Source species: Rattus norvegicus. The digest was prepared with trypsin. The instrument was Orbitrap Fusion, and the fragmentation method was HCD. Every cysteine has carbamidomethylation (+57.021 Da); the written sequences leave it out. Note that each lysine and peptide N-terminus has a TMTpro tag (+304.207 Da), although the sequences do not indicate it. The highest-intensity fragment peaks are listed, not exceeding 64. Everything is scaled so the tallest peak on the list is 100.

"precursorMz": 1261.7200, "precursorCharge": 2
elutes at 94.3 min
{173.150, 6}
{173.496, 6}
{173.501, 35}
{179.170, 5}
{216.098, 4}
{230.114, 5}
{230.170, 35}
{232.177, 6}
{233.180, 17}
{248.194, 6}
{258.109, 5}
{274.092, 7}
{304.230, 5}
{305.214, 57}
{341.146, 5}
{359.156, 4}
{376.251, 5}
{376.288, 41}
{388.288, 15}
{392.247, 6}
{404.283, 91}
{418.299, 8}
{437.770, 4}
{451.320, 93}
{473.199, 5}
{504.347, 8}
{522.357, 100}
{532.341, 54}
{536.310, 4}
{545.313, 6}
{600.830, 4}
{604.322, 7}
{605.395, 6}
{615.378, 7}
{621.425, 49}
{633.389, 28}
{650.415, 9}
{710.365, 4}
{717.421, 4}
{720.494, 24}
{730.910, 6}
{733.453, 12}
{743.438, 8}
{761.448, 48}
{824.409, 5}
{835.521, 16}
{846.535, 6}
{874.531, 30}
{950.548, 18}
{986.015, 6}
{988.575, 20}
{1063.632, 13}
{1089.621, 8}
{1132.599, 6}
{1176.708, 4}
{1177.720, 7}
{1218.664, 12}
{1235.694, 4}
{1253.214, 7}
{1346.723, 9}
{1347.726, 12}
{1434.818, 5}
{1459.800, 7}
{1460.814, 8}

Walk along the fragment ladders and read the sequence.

From precursor m/z 1261.7200 and charge 2+, the neutral mass comes to 2521.425 Da.

y series, read from the C-terminus, beginning at water plus a proton (19.018):
y1 451.320: +432.302 = K(+304.21)
y2 522.357: +71.037 = A
y3 621.425: +99.068 = V
y4 720.494: +99.069 = V
y5 835.521: +115.027 = D
y6 950.548: +115.027 = D
y7 1063.632: +113.084 = L/I
y8 1176.708: +113.076 = L/I
Remainder from the last y ion to MH+: 1345.72 = a gap (residues unknown)

The b series is read from the N-terminus and starts from a proton (1.007):
b1 404.283: +403.276 = V with the terminal +304.21
b2 532.341: +128.058 = Q
b3 633.389: +101.048 = T
b4 761.448: +128.059 = Q
b5 874.531: +113.083 = L/I
b6 988.575: +114.044 = N
b7 1089.621: +101.046 = T
b8 1218.664: +129.043 = E
b9 1346.723: +128.059 = Q
b10 1459.800: +113.077 = L/I

The peptide in the match is VQTQLNTEQLIDDVVAK, at 2521.425 Da by calculation. Telling L from I takes more than these masses.

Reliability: near certain, 99%
Fragment matches: y1 (451.320), y2 (522.357), y3 (621.425), y4 (720.494), y5 (835.521), y6 (950.548), y7 (1063.632), y8 (1176.708), b1 (404.283), b2 (532.341), b3 (633.389), b4 (761.448), b5 (874.531), b6 (988.575), b7 (1089.621), b8 (1218.664), b9 (1346.723), b10 (1459.800), b3-H2O (615.378), b4-H2O (743.438), a1 (376.288), a2 (504.347), a3 (605.395), a4 (733.453), a5 (846.535), prec-NH3++ (1253.214), int(NT) (216.098), int(QT) (230.114), int(EQ) (258.109), int(TEQ-H2O) (341.146), int(TEQ) (359.156), int(NTEQ) (473.199), cleaved tag (305.214), b9 isotope (1347.726), b10 isotope (1460.814)